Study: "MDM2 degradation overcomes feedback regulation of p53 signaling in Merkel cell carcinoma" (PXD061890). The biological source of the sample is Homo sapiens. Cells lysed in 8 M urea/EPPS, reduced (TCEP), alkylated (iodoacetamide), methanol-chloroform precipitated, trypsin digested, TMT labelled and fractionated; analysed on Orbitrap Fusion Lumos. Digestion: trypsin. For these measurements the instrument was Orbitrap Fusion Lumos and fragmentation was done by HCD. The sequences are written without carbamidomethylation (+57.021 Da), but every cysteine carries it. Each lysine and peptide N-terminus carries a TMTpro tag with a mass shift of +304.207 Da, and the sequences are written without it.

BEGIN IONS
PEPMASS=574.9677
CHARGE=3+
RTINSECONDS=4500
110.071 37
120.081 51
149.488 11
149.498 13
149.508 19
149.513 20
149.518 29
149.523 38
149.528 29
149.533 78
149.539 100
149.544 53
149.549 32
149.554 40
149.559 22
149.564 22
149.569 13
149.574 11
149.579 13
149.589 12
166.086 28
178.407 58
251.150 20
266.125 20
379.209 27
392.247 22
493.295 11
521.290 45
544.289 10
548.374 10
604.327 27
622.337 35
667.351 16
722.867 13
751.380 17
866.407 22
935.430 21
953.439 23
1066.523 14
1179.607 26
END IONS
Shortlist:
* SETEDSILHQLF - 0.99
Modified residues: only the fixed ones
Formula: C70[13C]7H120N16[15N]2O26
Matched intensity: 39%
Bond coverage: 10 of 11
Organism: Homo sapiens
Precursor neutral mass: 1721.881 Da
Order not shown by the fragments: H9-Q10
Fragment assignments:
110.071 → immonium H
120.081 → immonium F
166.086 → y1
379.209 → LHQ internal
392.247 → b1
493.295 → a2
521.290 → b2
544.289 → y4
604.327 → b3-H2O
622.337 → b3
722.867 → b10++
751.380 → b4
866.407 → b5
935.430 → b6-H2O
953.439 → b6
1066.523 → b7
1179.607 → b8